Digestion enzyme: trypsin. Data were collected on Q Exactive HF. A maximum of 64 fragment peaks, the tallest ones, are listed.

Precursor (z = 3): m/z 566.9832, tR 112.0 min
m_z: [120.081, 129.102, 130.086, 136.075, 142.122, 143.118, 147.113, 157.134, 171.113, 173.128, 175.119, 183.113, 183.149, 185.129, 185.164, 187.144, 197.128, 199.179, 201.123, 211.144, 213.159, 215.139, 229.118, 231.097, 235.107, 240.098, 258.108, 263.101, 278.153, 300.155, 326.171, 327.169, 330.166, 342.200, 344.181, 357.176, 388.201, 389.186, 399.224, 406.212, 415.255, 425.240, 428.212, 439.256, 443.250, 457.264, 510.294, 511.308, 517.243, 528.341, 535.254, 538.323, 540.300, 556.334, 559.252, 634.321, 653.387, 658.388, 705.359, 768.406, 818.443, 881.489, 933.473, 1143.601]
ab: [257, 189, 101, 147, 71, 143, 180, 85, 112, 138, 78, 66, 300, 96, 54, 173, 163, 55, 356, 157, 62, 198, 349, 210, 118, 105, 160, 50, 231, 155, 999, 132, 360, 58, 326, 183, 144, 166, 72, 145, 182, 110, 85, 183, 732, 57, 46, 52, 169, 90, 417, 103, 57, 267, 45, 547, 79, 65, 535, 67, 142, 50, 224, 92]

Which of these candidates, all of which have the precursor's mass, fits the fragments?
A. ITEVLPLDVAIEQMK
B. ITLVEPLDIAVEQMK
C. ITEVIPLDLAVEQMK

ITEVIPLDLAVEQMK, choice C.

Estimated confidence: near certain
Fragment assignments:
147.113	y1
278.153	y2
406.212	y3
535.254	y4
634.321	y5
705.359	y6
818.443	y7
933.473	y8
1143.601	y10
215.139	b2
344.181	b3
443.250	b4
556.334	b5
653.387	b6
881.489	b8
129.102	y1-H2O
130.086	y1-NH3
388.201	y3-H2O
389.186	y3-NH3
517.243	y4-H2O
197.128	b2-H2O
326.171	b3-H2O
425.240	b4-H2O
538.323	b5-H2O
187.144	a2
415.255	a4
528.341	a5
143.118	internal-AV-CO
157.134	internal-LA-CO
171.113	internal-AV
183.149	internal-IP-CO
185.129	internal-LA
185.164	internal-VI-CO
201.123	internal-EV-CO
211.144	internal-IP
213.159	internal-VI
229.118	internal-EV
231.097	internal-TE
240.098	internal-EQ-H2O
258.108	internal-EQ
300.155	internal-DLA
330.166	internal-TEV
342.200	internal-EVI
357.176	internal-VEQ
399.224	internal-DLAV
428.212	internal-AVEQ
439.256	internal-EVIP
510.294	internal-PLDLA